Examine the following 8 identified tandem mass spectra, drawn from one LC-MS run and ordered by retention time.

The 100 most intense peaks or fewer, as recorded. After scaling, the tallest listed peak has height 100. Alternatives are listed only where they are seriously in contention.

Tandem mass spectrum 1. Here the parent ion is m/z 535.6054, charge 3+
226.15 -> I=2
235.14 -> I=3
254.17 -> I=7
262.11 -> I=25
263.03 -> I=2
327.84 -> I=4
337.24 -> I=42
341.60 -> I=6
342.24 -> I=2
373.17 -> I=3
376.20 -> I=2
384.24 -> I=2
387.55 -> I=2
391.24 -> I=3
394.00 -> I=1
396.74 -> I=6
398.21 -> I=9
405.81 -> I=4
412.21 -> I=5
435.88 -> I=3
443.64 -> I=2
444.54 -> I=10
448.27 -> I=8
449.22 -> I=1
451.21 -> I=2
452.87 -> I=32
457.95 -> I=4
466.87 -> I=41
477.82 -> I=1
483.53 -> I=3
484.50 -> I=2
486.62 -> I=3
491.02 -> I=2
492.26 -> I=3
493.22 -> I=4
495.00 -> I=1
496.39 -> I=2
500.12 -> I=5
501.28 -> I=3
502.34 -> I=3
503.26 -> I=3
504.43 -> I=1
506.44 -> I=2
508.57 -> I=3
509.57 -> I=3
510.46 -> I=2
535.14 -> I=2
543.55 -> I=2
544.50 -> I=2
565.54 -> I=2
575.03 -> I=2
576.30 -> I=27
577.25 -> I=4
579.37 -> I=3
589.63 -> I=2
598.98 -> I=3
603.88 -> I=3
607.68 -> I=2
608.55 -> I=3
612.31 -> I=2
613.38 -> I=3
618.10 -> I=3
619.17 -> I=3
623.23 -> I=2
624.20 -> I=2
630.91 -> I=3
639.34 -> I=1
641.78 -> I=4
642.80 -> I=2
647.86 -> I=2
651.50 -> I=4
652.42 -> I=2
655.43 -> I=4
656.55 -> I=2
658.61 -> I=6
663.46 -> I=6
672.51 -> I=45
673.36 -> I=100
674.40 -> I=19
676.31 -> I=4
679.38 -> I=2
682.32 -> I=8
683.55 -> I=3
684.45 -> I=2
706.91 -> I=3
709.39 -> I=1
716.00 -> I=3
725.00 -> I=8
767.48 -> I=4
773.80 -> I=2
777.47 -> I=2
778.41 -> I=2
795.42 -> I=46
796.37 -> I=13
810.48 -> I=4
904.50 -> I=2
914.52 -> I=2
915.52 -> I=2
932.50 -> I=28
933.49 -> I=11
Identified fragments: y2 +SR at 262.11 | y4 +GE at 448.27 | y6 +GA at 576.30 | y7 +P at 673.36 | y7++ at 337.24 | y8 +H at 810.48 | y12++ at 676.31 | y13++ +P at 725.00 | b2 +RP at 254.17 | b5 +HQY at 682.32 | b6 +L at 795.42 | b6++ at 398.21 | b7 +H at 932.50 | b7++ at 466.87 | b12++ at 672.51 | b6-H2O at 777.47 | a2 at 226.15 | y4 M+1 at 449.22 | y6 M+1 at 577.25 | y7 M+1 at 674.40 | b6 M+1 at 796.37 | b7 M+1 at 933.49
Match: RPHQYLHPGAGESR 0.99
Order taken from the database: H3-Y5, G9-A10, G11-E12, S13-R14

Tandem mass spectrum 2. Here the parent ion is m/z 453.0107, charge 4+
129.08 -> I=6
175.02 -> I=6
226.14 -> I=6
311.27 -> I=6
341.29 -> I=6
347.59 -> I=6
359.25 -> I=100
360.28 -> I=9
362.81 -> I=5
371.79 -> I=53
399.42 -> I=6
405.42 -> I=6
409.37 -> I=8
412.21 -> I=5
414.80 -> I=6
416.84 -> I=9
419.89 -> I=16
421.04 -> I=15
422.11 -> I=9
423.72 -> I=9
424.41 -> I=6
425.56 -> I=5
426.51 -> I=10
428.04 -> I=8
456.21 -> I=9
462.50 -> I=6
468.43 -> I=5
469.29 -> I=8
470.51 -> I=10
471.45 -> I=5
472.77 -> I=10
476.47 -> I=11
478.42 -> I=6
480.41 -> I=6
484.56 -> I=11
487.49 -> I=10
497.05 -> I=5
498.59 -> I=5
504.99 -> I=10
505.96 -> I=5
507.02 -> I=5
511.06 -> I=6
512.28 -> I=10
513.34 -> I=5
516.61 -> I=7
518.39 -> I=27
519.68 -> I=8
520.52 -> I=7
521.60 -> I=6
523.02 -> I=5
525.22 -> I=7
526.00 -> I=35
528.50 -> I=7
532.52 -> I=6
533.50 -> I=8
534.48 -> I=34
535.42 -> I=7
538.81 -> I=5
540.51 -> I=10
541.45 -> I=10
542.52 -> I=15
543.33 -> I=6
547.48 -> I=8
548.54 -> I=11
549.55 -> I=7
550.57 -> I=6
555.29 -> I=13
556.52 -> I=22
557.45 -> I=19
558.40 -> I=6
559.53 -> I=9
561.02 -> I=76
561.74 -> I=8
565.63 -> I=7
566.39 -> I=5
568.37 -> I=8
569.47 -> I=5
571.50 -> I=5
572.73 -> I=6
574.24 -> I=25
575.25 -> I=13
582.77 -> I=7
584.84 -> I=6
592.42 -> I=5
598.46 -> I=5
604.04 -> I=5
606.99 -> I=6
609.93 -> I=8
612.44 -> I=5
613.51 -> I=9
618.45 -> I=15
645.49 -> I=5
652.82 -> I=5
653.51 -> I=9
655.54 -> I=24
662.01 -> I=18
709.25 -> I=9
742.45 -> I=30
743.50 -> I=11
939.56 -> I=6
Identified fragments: y1 +R at 175.02 | y3 +PS at 359.25 | y4 +K at 487.49 | y5 +S at 574.24 | y6 +A at 645.49 | y7 +P at 742.45 | y7++ at 371.79 | y10++ +EIV at 542.52 | y11++ +E at 606.99 | y12++ +P at 655.54 | y14+++ +DK at 518.39 | y15+++ +K at 561.02 | b9++ at 534.48 | b11++ +PA at 618.45 | b12++ +S at 662.01 | b13+++ or b8++ at 484.56 | y3 M+1 at 360.28 | y5 M+1 at 575.25 | y7 M+1 at 743.50
Match: KKDKPEEIVPASKPSR 0.99
Order taken from the database: D3-K4, E7-V9, P14-S15

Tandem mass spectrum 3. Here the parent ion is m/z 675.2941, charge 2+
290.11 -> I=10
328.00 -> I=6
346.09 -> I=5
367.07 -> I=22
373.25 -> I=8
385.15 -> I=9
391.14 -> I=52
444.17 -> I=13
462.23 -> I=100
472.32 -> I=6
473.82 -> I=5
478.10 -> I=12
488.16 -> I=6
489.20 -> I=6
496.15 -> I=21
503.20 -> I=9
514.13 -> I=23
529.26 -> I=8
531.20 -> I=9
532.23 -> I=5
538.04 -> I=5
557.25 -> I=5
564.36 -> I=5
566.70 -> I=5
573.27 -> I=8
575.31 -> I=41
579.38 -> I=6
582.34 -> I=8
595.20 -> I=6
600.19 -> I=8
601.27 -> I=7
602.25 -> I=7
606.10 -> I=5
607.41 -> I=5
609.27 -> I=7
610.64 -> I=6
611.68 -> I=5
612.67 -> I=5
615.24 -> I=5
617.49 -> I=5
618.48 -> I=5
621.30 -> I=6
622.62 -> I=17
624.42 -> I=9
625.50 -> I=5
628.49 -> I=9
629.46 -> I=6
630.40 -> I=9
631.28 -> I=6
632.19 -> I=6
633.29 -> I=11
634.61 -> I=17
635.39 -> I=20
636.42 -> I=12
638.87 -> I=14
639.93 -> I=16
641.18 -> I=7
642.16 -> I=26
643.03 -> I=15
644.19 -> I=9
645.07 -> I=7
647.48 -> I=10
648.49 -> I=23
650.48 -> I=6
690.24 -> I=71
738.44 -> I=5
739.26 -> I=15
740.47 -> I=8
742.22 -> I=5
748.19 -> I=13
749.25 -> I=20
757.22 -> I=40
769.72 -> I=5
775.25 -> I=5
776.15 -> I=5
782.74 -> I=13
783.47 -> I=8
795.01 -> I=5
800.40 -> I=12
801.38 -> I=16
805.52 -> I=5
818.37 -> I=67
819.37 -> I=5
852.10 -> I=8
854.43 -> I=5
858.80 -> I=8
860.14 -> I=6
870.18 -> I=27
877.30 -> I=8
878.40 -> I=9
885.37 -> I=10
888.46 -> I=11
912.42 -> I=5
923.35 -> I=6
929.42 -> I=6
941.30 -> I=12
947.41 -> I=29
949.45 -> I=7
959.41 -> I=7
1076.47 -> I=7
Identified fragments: y2 +DR at 290.11 | y3 +T at 391.14 | y4 +A at 462.23 | y5 +L at 575.31 | y6 +D at 690.24 | y7 +Q at 818.37 | y8 +E at 947.41 | y9 +E at 1076.47 | b7 at 775.25 | b8 +L at 888.46 | b9 +A at 959.41 | y4-H2O at 444.17 | y5-H2O at 557.25 | y7-H2O at 800.40 | y7-NH3 at 801.38 | y8-H2O at 929.42 | b4-H2O at 385.15 | b5-H2O at 514.13 | b6-H2O at 642.16 | b7-H2O at 757.22 | b9-H2O at 941.30 | a6 at 632.19 | y7 M+1 at 819.37
Match: EGSEEQDLATDR 0.99
Order taken from the database: E1-S3, D11-R12

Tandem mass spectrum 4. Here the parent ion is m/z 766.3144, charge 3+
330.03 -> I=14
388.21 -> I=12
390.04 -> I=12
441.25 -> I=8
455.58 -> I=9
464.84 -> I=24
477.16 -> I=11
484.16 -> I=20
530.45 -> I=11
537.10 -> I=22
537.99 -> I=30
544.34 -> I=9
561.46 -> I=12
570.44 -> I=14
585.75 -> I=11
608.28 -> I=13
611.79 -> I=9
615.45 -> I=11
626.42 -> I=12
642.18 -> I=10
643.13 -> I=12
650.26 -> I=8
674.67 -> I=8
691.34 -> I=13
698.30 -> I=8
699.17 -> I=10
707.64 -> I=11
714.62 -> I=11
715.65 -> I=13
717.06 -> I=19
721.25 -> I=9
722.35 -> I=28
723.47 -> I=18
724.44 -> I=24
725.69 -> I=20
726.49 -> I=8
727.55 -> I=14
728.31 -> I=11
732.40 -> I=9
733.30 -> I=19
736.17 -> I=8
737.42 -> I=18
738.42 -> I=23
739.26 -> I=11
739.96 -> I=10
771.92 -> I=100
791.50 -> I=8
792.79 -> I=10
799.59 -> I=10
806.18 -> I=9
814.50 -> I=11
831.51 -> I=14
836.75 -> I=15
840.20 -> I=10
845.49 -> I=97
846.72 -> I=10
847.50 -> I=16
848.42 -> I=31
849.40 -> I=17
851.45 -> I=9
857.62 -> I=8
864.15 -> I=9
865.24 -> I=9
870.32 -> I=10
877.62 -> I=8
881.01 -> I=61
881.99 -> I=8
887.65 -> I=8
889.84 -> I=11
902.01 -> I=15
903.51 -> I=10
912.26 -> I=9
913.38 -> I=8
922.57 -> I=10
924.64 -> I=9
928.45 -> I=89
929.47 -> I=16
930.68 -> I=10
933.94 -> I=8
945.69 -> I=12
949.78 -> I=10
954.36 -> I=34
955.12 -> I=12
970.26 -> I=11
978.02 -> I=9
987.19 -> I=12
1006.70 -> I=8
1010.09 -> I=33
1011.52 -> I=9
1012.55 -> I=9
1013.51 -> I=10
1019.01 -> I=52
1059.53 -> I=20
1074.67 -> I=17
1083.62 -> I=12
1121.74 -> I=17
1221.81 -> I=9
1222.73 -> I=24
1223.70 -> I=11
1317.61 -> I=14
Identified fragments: y3 +EHR at 441.25 | y4 +E at 570.44 | y6 +NF at 831.51 | y7 +P at 928.45 | y8 +M at 1059.53 | y10 +EE at 1317.61 | y12++ +PQ at 771.92 | y13++ +F at 845.49 | y14++ +A at 881.01 | y15++ +M(ox) at 954.36 | y16++ +E at 1019.01 | y17++ +E at 1083.62 | b3 +MEE at 390.04 | b4 +M(ox) at 537.10 | b5 +A at 608.28 | y16-H2O++ at 1010.09 | y7 M+1 at 929.47
Match: MEEM(ox)AFPQEEMPNFEEHR 0.99
Order taken from the database: P7-Q8, N13-F14, E16-R18

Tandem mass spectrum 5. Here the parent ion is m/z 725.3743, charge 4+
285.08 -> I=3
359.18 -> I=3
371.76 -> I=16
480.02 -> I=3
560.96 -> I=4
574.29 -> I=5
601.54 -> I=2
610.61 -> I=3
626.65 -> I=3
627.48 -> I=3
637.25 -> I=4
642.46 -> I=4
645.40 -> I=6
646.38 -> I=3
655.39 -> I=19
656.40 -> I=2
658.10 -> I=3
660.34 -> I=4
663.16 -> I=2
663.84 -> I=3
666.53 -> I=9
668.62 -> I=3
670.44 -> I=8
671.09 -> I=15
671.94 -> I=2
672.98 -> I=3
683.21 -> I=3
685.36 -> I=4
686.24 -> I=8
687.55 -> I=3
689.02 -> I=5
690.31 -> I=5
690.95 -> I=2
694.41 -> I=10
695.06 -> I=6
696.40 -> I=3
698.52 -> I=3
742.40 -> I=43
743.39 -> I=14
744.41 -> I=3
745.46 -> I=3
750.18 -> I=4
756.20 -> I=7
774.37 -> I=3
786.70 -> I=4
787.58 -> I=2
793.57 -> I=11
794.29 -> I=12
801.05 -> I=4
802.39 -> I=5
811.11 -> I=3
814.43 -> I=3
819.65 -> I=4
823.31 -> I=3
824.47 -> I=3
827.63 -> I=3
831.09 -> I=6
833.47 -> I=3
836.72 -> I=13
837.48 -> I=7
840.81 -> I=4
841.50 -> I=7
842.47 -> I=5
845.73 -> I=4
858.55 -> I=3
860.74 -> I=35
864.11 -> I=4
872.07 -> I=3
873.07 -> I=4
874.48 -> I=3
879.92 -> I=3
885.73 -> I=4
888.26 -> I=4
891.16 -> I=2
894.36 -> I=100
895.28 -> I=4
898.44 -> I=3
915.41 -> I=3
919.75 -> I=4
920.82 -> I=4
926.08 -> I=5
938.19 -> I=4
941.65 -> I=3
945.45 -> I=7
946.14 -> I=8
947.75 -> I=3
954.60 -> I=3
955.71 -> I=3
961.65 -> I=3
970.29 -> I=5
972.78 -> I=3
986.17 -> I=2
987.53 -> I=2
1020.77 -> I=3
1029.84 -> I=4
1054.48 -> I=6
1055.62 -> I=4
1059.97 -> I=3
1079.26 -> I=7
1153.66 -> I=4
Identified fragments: y3 +PSR at 359.18 | y5 +SK at 574.29 | y6 +A at 645.40 | y7 +P at 742.40 | y7++ at 371.76 | y9 +IV at 954.60 | y12++ +PEE at 655.39 | y23+++ at 860.74 | y24+++ +T at 894.36 | y6 M+1 at 646.38 | y7 M+1 at 743.39
Match: SMTAELEELVDKDKPEEIVPASKPSR 0.99
Order taken from the database: S1-M2, A4-K14, P15-E17, I18-V19, S22-K23, P24-R26

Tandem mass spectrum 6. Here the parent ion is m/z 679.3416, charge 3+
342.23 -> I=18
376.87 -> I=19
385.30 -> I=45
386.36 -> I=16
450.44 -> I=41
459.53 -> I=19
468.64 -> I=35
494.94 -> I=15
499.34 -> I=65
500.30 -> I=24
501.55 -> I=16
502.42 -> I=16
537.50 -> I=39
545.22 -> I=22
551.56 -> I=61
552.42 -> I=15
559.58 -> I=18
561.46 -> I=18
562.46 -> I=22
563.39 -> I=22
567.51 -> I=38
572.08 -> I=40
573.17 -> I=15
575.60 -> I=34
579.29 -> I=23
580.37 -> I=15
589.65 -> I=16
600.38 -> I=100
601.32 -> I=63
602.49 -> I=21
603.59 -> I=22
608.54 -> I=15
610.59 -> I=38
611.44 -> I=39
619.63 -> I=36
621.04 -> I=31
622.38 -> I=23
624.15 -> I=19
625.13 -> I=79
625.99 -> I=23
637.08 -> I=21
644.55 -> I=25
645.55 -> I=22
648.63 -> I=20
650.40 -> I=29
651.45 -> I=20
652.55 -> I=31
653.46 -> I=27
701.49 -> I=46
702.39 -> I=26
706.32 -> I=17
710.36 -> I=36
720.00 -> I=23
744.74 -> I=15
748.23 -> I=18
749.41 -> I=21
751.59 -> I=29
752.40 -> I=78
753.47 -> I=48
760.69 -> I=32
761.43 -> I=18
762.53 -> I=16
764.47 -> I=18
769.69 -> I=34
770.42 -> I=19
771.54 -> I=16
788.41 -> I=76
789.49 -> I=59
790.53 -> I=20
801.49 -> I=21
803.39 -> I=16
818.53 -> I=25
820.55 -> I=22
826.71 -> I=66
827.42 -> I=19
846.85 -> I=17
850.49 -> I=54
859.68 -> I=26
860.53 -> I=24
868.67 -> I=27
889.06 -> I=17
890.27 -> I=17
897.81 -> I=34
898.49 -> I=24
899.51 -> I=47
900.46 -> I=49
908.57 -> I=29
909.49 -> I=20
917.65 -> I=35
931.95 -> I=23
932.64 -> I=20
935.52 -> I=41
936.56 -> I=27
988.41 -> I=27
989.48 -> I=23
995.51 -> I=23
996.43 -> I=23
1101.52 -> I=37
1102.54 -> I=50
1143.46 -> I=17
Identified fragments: y3 +PIR at 385.30 | y4 +N at 499.34 | y5 +T at 600.38 | y6 +T at 701.49 | y7 +S at 788.41 | y8 +F at 935.52 | y16++ at 917.65 | b7 at 710.36 | b9 +MF at 988.41 | b9++ at 494.94 | b10 +I at 1101.52 | b10++ at 551.56 | b11++ +F at 625.13 | b14++ +STT at 769.69 | b15++ +N at 826.71 | y7-H2O at 770.42 | y3 M+1 at 386.36 | y4 M+1 at 500.30 | y6 M+1 at 702.39 | y8 M+1 at 936.56
Match: AMVPHSSMFIFSTTNPIR 0.99
Order taken from the database: A1-M2, V3-S7, M8-F9, P16-R18

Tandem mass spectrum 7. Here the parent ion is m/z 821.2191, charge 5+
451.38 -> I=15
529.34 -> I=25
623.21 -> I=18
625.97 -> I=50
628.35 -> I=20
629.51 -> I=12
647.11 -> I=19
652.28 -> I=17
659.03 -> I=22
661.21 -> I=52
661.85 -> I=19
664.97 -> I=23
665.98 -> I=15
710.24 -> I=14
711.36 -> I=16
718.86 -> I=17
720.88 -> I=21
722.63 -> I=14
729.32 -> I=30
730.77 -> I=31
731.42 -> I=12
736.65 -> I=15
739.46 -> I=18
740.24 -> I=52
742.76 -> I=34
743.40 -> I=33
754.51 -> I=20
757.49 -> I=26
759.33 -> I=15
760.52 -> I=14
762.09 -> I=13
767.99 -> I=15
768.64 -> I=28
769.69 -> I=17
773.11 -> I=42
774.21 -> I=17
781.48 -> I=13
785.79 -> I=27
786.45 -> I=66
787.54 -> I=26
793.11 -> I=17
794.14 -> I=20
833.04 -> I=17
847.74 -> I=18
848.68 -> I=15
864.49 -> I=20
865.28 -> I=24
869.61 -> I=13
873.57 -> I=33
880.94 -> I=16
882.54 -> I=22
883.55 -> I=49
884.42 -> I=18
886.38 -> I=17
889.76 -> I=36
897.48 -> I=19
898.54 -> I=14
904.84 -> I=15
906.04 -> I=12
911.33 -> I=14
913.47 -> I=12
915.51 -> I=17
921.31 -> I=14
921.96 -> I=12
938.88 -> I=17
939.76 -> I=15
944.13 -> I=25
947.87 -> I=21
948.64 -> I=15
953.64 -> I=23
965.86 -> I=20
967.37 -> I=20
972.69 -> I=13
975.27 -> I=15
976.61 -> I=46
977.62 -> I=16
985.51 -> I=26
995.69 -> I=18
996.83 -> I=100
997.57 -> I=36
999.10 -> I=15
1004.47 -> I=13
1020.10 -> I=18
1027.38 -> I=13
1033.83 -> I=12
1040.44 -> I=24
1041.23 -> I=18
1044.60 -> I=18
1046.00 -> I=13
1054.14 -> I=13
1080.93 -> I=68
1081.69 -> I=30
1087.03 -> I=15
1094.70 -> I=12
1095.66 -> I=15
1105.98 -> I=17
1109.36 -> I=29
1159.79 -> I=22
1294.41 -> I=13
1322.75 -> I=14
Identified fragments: y5 at 529.34 | y6 +V at 628.35 | y7 +T at 729.32 | y8 +G at 786.45 | y9 +E at 915.51 | y10 +E at 1044.60 | y22+++ at 742.76 | y29+++ at 997.57 | b12++ at 625.97 | b23++ at 1159.79 | b25++ +IR at 1294.41 | b8-NH3 or y9-H2O at 897.48 | b9 or y20++ at 985.51 | b21++ or b11-H2O at 1095.66 | y8 M+1 at 787.54
Match: VTTLEEQLAGAHQQVSALQQGAGIRDGVAEEEGTVDLGPK 0.90
Order taken from the database: V1-A11, Q13-L18, Q19-G23, I24-R25, D26-E30, D36-K40

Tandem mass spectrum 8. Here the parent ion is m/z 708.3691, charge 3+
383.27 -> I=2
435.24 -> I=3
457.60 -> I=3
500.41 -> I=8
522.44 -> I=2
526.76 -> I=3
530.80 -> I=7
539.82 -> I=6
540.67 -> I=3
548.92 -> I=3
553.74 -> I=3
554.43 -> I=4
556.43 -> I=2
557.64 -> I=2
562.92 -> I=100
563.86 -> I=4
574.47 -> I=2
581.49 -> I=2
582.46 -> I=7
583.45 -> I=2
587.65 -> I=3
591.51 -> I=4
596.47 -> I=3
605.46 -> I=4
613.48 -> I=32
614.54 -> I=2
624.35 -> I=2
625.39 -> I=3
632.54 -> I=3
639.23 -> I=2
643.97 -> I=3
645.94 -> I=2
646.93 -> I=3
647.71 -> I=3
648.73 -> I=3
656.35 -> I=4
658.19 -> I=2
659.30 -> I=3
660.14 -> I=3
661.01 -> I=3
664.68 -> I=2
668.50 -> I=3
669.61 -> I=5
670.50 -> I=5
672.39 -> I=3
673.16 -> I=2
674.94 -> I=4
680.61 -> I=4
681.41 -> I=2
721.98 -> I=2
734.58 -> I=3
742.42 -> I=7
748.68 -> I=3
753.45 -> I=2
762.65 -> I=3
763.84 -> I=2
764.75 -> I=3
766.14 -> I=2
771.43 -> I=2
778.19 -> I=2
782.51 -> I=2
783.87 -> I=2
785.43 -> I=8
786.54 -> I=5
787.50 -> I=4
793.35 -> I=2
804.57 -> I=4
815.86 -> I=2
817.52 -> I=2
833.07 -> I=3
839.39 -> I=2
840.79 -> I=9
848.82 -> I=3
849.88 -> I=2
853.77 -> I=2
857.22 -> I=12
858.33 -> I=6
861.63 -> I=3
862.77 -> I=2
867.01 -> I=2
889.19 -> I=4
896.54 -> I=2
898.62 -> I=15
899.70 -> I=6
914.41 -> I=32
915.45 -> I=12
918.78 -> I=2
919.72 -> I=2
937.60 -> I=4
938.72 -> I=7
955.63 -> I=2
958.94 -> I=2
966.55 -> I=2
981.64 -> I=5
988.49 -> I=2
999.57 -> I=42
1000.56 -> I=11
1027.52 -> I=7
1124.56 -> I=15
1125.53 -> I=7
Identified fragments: y3 +M(ox)LR at 435.24 | y5 +C(cam)F at 742.42 | y6 +D at 857.22 | y7 +G at 914.41 | y8 +L at 1027.52 | y9 +P at 1124.56 | y9++ at 562.92 | y10++ +T at 613.48 | b7 at 785.43 | b8 +L at 898.62 | b9 +T at 999.57 | b7 M+1 at 786.54 | y6 M+1 at 858.33 | b8 M+1 at 899.70 | y7 M+1 at 915.45 | b9 M+1 at 1000.56 | y9 M+1 at 1125.53
Match: TKVVEEVLTPLGDC(cam)FM(ox)LR 0.99
Order taken from the database: T1-V7, C14-F15, M16-R18

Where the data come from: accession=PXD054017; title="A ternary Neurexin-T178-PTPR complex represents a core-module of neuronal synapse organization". The study covers Mus musculus and Rattus norvegicus. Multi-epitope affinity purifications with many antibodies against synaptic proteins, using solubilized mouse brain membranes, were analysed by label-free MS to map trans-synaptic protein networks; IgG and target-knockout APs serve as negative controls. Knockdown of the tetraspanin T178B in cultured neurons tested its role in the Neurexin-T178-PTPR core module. The sample: material: brain membrane fraction; genotype: NRX3 knockout; treatment: affinity purification with anti-NRX3; method: Orbitrap Elite, CID top10. Digestion: trypsin. Peptides were fragmented with CID. The fragment scans are low resolution (about ±0.5 m/z).